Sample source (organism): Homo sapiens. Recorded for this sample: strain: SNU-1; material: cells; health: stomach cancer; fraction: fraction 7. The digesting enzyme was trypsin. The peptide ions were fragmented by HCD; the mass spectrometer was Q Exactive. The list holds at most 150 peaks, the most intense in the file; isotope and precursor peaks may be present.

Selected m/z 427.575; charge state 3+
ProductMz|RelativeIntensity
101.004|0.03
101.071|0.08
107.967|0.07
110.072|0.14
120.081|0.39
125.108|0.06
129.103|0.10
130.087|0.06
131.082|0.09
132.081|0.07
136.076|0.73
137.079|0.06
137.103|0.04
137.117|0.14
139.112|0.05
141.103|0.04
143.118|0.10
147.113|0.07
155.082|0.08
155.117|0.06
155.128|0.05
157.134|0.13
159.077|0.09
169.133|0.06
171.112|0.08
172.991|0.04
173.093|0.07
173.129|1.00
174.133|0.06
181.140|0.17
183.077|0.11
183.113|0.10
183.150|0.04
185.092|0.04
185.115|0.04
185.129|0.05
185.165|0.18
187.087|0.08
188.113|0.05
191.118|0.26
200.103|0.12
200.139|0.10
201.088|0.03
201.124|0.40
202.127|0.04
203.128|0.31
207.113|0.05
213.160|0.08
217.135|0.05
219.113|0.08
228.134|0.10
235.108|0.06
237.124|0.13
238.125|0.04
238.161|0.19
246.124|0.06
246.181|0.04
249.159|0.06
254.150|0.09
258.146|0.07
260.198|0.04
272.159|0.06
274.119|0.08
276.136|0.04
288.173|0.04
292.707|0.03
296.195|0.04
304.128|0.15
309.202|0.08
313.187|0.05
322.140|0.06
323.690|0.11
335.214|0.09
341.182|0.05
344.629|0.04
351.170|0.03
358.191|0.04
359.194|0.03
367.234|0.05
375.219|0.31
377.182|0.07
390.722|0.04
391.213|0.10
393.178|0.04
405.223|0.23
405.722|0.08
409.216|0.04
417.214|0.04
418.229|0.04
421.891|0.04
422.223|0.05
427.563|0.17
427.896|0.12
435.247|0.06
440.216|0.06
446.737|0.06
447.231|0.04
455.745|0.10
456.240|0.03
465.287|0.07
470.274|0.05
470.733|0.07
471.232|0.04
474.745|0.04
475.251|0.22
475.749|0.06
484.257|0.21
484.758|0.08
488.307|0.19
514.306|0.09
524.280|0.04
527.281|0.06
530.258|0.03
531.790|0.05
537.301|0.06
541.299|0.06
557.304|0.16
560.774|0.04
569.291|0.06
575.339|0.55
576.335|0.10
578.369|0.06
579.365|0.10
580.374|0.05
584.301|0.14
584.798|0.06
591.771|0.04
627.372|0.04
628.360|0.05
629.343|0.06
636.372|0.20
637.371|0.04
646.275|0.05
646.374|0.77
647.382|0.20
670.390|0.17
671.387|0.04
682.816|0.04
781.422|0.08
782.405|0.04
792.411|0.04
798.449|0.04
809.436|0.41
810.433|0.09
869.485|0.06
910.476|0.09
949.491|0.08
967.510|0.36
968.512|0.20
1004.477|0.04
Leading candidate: LSLGTYASLHGR(+6) (secure, 99%)
Formula: C50[13C]6H91N17O17 | Theoretical neutral mass: 1279.6980 Da | Explained intensity: 54% | Protein: LIM domain and actin-binding protein 1 (LIMA1, Q9UHB6) | Residues: 424-435 | Taxon: Homo sapiens | Residues whose order the peaks leave open: L1-S2
Matched peaks:
ion	m/z
imm(H)	110.07
internal-GT-CO	131.08
imm(Y)	136.08
imm(Y) isotope	137.08
internal-LG-CO	143.12
internal-GT	159.08
internal-LG	171.11
a2	173.13
a2 isotope	174.13
y1	181.14
b2-H2O	183.11
y3++	188.11
b2	201.12
b2 isotope	202.13
internal-YA-CO	207.11
internal-YA	235.11
y2	238.16
internal-LGT-H2O	254.15
internal-SLG	258.15
internal-LGT	272.16
y5++	288.17
b3-H2O	296.20
internal-GTY-H2O	304.13
internal-GTY	322.14
y6++	323.69
y3-NH3	358.19
internal-SLGT	359.19
y3	375.22
internal-GTYA	393.18
y7++	405.22
y7++ isotope	405.72
y8-H2O++	446.74
y8-NH3++	447.23
y8++	455.75
y9-H2O++	475.25
y9-H2O++ isotope	475.75
y9++	484.26
y9++ isotope	484.76
y4	488.31
y10-H2O++	531.79
y5	575.34
y6-H2O	628.36
y6-NH3	629.34
y6	646.37
y6 isotope	647.38
y7-NH3	792.41
y7	809.44
y7 isotope	810.43
y8	910.48
y9-H2O	949.49
y9	967.51
y9 isotope	968.51